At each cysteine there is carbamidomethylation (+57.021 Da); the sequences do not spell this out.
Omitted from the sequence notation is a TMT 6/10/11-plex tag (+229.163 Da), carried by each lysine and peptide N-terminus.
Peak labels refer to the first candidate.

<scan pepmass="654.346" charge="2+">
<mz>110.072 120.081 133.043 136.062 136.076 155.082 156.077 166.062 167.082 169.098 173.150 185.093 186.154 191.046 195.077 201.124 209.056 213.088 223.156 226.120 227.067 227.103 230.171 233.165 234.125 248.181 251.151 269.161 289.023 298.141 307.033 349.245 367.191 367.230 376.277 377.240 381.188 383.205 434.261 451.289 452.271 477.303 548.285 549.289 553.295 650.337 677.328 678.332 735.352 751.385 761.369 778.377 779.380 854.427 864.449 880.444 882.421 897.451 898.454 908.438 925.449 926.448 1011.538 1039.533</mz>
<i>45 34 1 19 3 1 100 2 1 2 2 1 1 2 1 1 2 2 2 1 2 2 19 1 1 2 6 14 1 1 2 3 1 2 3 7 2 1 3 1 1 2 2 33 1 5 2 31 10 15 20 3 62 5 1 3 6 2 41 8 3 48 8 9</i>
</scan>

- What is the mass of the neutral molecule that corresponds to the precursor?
  The neutral mass is 1306.677 Da, from (m/z − 1.00728) × 2.

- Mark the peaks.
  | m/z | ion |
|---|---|
| 156.077 | y1 +H |
| 269.161 | y2 +L |
| 377.240 | b1 +F |
| 1039.533 | b6 |
| 251.151 | y2-H2O |
| 349.245 | a1 |
| 1011.538 | a6 |
| 110.072 | imm H |
| 120.081 | imm F |
| 133.043 | imm C(cam) |
| 230.171 | tag ion |

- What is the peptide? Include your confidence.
  FLCQNFLH (confident)